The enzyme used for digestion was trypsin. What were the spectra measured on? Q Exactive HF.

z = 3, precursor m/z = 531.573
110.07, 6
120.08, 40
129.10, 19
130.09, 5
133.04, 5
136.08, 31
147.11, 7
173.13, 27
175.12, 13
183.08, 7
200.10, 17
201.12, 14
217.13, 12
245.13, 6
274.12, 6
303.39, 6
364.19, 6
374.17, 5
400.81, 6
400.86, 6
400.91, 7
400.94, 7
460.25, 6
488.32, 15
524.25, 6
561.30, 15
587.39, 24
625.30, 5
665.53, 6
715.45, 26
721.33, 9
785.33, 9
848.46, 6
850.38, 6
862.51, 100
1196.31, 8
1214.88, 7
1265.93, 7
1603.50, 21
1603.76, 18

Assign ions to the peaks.
imm F = 120.08 | imm Y = 136.08 | a2+ = 173.13 | y5-CH4SO+ = 561.30 | b2+ = 201.12 | y1+ = 175.12 | y6-CH4SO+ = 721.33 | y6+ = 785.33 | b3+ = 364.19 | y4-CH4SO+ = 460.25 | y4+ = 524.25 | imm C(cam) = 133.04 | y5+ = 625.30 | int. PFE = 374.17

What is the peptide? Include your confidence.
- SLYAPFEC(cam)TTTM(ox)R (0.99)